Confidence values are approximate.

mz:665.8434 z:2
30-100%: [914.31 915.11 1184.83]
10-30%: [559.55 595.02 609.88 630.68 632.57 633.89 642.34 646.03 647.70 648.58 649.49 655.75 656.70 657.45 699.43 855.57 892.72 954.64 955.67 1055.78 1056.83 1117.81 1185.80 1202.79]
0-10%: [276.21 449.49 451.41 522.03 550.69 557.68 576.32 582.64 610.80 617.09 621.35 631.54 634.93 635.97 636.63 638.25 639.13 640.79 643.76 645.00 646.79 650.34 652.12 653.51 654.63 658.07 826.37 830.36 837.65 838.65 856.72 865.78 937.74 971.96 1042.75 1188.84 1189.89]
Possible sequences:
* AAAYVRPYYEK 0.99
Precursor mass error: +0.4 ppm
Intensity explained: 36%
Residues whose order the peaks leave open: P7-Y8
Peak identities: 1184.83 [b10]; 595.02 [y9 2+]; 1185.80 [b10 iso1]; 632.57 [b6]; 954.64 [y7]; 1055.78 [b9]; 855.57 [y6]; 699.43 [y5]; 630.68 [y10 2+]; 559.55 [y8 2+]; 1056.83 [b9 iso1]; 955.67 [y7 iso1]; 892.72 [b8]; 1117.81 [y8]; 937.74 [y7-NH3]; 837.65 [y6-H2O]; 1188.84 [y9]; 1189.89 [y9 iso1]; 856.72 [y6 iso1]; 276.21 [y2]

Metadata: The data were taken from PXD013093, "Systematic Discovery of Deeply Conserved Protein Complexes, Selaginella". The sample was prepared from Selaginella moellendorffii. The digestion used trypsin. Spectra from Orbitrap Fusion Lumos. Low-resolution MS/MS; allow 0.5 m/z on fragment masses.